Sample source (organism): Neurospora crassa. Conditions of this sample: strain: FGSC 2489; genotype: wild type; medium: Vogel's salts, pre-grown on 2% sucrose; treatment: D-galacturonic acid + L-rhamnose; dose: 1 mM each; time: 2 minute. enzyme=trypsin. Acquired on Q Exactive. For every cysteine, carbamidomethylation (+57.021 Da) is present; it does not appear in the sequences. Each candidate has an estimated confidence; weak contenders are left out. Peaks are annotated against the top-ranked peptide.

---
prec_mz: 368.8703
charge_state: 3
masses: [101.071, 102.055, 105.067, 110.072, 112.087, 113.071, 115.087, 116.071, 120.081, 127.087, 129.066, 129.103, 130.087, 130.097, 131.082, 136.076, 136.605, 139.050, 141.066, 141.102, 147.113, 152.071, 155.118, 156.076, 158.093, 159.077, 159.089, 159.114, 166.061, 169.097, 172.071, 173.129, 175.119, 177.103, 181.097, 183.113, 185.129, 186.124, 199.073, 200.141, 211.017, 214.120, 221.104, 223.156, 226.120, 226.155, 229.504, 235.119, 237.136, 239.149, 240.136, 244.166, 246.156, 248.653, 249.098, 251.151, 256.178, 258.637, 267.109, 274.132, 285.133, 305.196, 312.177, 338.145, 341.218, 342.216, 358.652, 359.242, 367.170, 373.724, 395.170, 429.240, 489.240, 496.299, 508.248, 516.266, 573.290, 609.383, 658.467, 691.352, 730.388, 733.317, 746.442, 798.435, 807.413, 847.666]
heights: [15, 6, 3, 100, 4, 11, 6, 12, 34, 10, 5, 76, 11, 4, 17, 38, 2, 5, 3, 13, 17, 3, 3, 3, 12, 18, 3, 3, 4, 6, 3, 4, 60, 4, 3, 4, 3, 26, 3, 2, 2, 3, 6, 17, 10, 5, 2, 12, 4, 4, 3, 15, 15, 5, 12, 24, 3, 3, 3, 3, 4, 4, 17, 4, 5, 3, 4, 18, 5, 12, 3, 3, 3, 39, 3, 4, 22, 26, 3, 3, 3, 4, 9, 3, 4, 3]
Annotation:
- 175.119: y_1 +R
- 246.156: y_2 +A
- 359.242: y_3 +I
- 496.299: y_4 +H
- 248.653: y_4++
- 609.383: y_5 +L
- 305.196: y_5++
- 746.442: y_6 +H
- 373.724: y_6++
- 159.077: b_2 +TG
- 158.093: y_1-NH3
- 342.216: y_3-NH3
- 429.240: y_7-H2O++
- 141.066: b_2-H2O
- 131.082: a_2
- 338.145: int AEH
- 395.170: int GAEH
- 102.055: immonium E
- 110.072: immonium H
- 112.087: immonium R-NH3
Potential peptides:
- TGAEHLHIAR	0.99
Modifications: none | Elemental formula: C47H77N17O14 | Intensity explained: 39% | Backbone bonds with an ion: 7 of 9 | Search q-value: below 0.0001 | From protein: Presequence protease, mitochondrial (cym-1, Q7S7C0) | Protein positions: 53-62 | Residues whose order the peaks leave open: T1-G2, A3-E4